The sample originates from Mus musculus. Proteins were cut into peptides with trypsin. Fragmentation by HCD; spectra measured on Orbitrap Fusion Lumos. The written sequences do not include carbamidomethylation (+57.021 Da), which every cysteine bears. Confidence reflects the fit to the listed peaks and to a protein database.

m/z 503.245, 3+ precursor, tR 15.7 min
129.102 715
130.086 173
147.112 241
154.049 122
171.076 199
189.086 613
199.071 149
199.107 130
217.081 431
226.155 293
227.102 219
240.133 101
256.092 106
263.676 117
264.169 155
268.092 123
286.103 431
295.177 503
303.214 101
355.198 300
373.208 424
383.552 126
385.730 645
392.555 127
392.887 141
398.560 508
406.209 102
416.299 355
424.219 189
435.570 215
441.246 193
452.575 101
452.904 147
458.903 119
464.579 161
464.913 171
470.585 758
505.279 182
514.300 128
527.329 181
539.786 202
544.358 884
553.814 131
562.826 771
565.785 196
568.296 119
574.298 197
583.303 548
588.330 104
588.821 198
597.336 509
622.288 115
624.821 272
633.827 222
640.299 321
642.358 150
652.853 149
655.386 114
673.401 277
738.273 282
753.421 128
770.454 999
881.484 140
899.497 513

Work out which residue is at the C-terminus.
Residue: lysine (K).

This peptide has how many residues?
It contains 12 residues.

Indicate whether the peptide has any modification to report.
Yes, the peptide carries phosphorylation on S3.

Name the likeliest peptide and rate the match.
SES(ph)PKEPEQLRK
ID confidence: 0.99

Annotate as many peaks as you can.
770.45 [y6], 544.36 [y4], 562.83 [y9 2+], 470.59 [parent-H3PO4 3+], 129.10 [y1-H2O], 385.73 [y6 2+], 189.09 [a2], 899.50 [y7], 597.34 [y10-H3PO4 2+], 217.08 [b2], 286.10 [b3-H3PO4], 416.30 [y3], 640.30 [b6-H3PO4], 355.20 [int PKE], 226.16 [int PK], 738.27 [b6], 673.40 [y5], 147.11 [y1], 227.10 [int EP], 441.25 [y7-H2O 2+], 527.33 [y4-NH3], 130.09 [y1-NH3], 264.17 [y4-NH3 2+], 199.07 [b2-H2O], 881.48 [y7-H2O], 199.11 [int EP-CO], 514.30 [y8 2+], 753.42 [y6-NH3], 655.39 [y5-H2O], 303.21 [y2]

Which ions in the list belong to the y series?
y1, y2, y3, y4, y5, y6, y7, y8 and y9.

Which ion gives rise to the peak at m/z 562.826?
m/z 562.826 represents y9 2+, namely the last 9 residues (PKEPEQLRK), charge 2+.

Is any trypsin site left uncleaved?
2, namely after K5 and R11.